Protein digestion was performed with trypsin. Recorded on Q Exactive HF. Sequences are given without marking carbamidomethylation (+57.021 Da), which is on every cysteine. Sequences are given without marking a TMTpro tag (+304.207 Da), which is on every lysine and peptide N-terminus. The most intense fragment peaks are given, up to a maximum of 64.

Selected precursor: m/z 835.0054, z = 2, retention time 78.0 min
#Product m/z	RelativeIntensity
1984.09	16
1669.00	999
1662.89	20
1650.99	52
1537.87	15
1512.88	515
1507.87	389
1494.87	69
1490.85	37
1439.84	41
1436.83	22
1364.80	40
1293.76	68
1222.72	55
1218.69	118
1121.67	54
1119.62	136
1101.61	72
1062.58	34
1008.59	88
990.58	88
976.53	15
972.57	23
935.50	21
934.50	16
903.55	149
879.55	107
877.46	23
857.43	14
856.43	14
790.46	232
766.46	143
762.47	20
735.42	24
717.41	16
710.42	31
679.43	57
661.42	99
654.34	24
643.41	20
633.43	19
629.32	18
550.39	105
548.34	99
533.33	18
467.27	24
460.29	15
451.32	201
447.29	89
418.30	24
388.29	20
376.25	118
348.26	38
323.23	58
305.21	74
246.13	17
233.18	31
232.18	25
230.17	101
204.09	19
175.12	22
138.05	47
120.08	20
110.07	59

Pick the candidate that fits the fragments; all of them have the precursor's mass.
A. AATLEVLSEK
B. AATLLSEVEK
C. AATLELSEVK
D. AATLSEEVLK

C (AATLELSEVK). Compare the matched b and y ions: 12 for A, 12 for B, 18 for C and 10 for D.

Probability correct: 0.99
Fragment ions:
1669.00	parent
790.46	b5
451.32	y1
903.55	b6
766.46	y4
1119.62	b8
1218.69	b9
376.25	b1
879.55	y5
550.39	y2
548.34	b3
661.42	b4
447.29	b2
990.58	b7
1008.59	y6
305.21	tag ion
1101.61	b8-H2O
1293.76	y9
679.43	y3
1222.72	y8
1121.67	y7
348.26	a1
972.57	b7-H2O
762.47	a5
643.41	b4-H2O
633.43	a4